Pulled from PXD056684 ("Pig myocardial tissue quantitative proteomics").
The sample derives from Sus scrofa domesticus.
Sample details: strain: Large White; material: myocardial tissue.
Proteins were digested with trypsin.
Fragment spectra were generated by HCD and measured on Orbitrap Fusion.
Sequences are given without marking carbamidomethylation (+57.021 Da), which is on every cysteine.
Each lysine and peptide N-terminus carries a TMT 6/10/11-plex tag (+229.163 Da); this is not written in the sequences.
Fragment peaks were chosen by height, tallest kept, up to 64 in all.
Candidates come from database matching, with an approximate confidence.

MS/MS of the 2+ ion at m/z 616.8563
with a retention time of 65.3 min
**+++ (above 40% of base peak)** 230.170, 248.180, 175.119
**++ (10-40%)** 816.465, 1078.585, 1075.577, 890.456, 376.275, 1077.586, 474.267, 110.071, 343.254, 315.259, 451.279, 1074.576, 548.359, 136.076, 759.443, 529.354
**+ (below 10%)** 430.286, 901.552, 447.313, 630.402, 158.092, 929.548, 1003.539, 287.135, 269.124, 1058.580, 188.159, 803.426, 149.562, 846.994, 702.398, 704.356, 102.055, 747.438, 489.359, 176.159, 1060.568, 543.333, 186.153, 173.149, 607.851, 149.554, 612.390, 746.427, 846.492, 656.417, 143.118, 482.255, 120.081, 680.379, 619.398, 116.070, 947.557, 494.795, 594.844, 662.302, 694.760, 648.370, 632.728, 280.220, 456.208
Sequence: ISVTEGIER - 0.99
Modifications: only the fixed ones
Chemical formula: C50[13C]4H94N13[15N]O18
Theoretical neutral mass: 1231.6975 Da
Precursor mass error: +0.4 ppm
Order not shown by the fragments: none
Peak labels: 175.119 (y_1) | 474.267 (y_4) | 704.356 (y_6) | 803.426 (y_7) | 890.456 (y_8) | 343.254 (b_1) | 430.286 (b_2) | 529.354 (b_3) | 630.402 (b_4) | 759.443 (b_5) | 816.465 (b_6) | 929.548 (b_7) | 158.092 (y_1-NH3) | 287.135 (y_2-NH3) | 612.390 (b_4-H2O) | 315.259 (a_1) | 901.552 (a_7) | 607.851 (precursor-H2O 2+) | 102.055 (imm E) | 230.170 (whole tag)